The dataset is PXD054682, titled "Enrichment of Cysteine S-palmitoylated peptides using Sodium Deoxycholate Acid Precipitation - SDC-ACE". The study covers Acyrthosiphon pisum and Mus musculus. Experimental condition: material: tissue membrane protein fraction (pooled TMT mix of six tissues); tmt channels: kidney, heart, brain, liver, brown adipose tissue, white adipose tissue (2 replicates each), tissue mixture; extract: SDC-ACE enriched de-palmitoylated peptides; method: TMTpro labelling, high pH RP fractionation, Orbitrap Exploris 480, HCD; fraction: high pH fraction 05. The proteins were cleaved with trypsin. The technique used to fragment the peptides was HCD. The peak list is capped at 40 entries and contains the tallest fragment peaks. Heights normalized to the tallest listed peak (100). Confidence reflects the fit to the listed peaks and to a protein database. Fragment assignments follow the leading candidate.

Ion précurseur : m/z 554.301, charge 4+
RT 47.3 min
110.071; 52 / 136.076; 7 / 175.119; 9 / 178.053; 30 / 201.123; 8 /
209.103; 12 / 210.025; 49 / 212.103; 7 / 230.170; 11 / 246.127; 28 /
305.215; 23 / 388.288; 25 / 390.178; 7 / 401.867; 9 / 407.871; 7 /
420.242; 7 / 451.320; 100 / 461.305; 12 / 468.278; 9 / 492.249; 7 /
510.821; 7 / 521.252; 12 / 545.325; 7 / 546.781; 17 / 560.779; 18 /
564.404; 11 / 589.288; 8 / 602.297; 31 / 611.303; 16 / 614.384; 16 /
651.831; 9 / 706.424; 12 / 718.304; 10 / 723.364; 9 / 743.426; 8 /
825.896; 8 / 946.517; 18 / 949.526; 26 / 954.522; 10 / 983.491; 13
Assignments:
m/z 451.320: y1+
m/z 564.404: y2+
m/z 468.278: b1+
m/z 983.491: b5+
m/z 492.249: b5++
m/z 560.779: b6++
m/z 611.303: b7++
m/z 407.871: b7+++
m/z 825.896: b12++
m/z 602.297: b7-H2O++
m/z 651.831: b8-H2O++
m/z 201.123: internal TV
m/z 110.071: imm(H)
m/z 136.076: imm(Y)
m/z 305.215: cleaved tag
Sequence: [+304.2071]-YHSQYHTVAGSDIK[+304.2071] - 0.90
Mods: a TMTpro tag on the N-terminus and a TMTpro tag on K14
Theoretical neutral mass: 2213.1726 Da
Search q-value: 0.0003
Taxon: Mus musculus
Observed mass: 2213.175 Da
Order not shown by the fragments: H2-Y5, V8-D12